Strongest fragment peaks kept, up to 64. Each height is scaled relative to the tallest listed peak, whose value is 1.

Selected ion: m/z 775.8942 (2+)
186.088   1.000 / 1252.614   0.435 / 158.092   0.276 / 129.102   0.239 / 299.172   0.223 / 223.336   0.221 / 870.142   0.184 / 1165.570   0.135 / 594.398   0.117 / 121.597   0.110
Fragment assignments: y10 1165.57, y11 +S 1252.61, b2 +NA 186.09, b3 +I 299.17, y1-H2O 129.10, a2 158.09
Peptide call: NAISSNNFEDLKAK
Certainty: 60%
Runners-up: another sequence or form (40%)
Observed mass: 1549.774 Da

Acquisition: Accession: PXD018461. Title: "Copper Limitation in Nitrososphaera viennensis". Taxonomy: Nitrososphaera viennensis EN76. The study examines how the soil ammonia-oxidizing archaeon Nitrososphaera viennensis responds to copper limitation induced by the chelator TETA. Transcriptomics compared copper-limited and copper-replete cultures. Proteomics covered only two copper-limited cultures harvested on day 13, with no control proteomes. Conditions of this sample: strain: EN76; material: cells; treatment: copper limitation (TETA chelator); time: 13 days; extract: TRIzol protein extract. The proteins underwent trypsin digestion. The peptides were measured on Q Exactive Plus. Note that fragments of known charge are reported as if singly charged.